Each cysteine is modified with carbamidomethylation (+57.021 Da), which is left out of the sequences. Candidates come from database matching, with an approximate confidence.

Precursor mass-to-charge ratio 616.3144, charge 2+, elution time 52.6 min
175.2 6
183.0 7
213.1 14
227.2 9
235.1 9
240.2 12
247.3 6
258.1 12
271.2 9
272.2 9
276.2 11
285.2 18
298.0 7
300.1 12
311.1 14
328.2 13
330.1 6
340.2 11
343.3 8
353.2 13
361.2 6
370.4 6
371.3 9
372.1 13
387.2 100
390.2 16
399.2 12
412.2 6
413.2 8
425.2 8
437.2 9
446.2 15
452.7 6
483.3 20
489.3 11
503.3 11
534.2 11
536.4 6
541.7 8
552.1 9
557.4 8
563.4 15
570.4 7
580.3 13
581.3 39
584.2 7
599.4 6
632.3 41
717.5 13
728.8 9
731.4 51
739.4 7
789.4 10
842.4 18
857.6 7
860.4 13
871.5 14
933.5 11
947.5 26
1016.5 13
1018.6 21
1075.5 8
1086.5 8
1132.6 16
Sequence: VGGASEVEINEK 0.99
Modified residues: none | Elemental formula: C51H86N14O21 | Precursor error: +4.1 ppm | Bond coverage: 10 of 11 | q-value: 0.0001 | Observed mass: 1230.614 Da | Stretches of unproven order: E11-K12
Explained peaks:
  258.1 y2-H2O
  276.2 y2
  285.2 b4
  372.1 b5
  390.2 y3
  483.3 b6-H2O
  503.3 y4
  632.3 y5
  731.4 y6
  842.4 b9
  860.4 y7
  947.5 y8
  1018.6 y9
  1075.5 y10
  1132.6 y11

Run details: Taxon: Leishmania donovani. Sample details: strain: HU3; material: promastigote cells; time: mid-logarithmic growth phase; medium: RPMI with 10% fetal bovine serum and hemin. Protein digestion was performed with trypsin. Acquisition instrument: LTQ Orbitrap Velos. MS2 resolution: low (0.5 m/z tolerance).